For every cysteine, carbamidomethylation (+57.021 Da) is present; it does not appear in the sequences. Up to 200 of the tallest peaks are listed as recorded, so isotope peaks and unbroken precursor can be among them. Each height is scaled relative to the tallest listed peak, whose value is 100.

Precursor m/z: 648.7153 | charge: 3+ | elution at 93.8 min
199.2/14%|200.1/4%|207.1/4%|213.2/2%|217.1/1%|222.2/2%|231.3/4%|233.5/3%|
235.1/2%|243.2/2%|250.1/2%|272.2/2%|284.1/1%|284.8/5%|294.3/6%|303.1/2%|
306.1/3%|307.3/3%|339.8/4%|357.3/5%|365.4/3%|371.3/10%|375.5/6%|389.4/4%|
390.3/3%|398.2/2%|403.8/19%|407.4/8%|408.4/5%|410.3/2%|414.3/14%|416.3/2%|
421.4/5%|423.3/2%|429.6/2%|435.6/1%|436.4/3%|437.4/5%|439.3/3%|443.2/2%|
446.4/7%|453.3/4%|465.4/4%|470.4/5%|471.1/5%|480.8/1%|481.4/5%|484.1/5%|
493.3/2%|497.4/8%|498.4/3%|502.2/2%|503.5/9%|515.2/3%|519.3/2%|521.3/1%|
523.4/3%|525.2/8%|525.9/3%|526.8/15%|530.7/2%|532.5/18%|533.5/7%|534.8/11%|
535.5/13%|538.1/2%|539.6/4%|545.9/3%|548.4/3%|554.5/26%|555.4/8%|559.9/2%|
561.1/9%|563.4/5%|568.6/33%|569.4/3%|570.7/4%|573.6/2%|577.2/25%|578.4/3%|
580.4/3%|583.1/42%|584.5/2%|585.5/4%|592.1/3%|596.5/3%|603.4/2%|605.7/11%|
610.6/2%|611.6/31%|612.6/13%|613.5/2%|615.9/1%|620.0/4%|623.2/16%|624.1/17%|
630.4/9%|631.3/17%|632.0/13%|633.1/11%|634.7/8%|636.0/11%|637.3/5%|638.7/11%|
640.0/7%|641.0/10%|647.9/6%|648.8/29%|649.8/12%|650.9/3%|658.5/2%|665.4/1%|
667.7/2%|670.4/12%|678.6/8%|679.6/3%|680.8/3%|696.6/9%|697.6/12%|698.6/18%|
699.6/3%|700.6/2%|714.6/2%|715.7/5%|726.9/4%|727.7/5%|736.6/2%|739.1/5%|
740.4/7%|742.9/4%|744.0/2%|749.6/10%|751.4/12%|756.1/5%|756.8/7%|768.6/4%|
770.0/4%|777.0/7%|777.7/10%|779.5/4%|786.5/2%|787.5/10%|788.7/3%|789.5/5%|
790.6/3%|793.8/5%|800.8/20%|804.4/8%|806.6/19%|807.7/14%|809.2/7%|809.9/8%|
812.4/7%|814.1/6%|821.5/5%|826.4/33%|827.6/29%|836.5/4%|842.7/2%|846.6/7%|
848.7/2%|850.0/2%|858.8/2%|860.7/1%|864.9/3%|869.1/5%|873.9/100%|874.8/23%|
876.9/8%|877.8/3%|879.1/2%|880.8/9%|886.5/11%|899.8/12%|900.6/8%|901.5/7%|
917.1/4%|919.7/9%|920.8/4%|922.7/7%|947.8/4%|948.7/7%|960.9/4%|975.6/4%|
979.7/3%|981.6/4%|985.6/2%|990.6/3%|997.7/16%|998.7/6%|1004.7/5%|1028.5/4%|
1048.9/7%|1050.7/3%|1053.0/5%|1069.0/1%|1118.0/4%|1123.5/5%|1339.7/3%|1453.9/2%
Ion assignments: 294.3 is y2+ +FK; 407.4 is y3+ +L; 554.5 is y4+ +F; 611.6 is y5+ +G; 698.6 is y6+ +S; 827.6 is y7+ +E; 997.7 is y9+ +GL; 534.8 is y10++ +A; 641.0 is y12++ +LV; 873.9 is y17++; 777.7 is b8+; 947.8 is b10+ +VA; 1004.7 is b11+ +G; 624.1 is b13++ +LE; 826.4 is b17++; 899.8 is b18++ +F; 632.0 is y12-H2O++; 749.6 is a8+; 555.4 is y4+ isotope; 612.6 is y5+ isotope; 699.6 is y6+ isotope; 998.7 is y9+ isotope
Likeliest peptide: VVPPSIALVAGLESGFLFK (high)
Chemical formula: C94H150N20O24; Error: +5.6 ppm; Share of listed intensity explained: 27%; Backbone bonds with an ion: 13 of 18; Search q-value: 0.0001; Protein: I/6 autoantigen (Q26768); Location: 22-40; Species: Trypanosoma brucei

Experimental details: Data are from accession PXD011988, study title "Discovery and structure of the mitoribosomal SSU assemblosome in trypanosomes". Sample organism: Trypanosoma brucei brucei TREU927. Experimental condition: strain: TREU927; material: affinity-purified mitoribosomal small subunit assembly intermediate. Enzyme used for proteolysis: trypsin. Run on LTQ Orbitrap Elite. The fragment scans are low resolution (about ±0.5 m/z).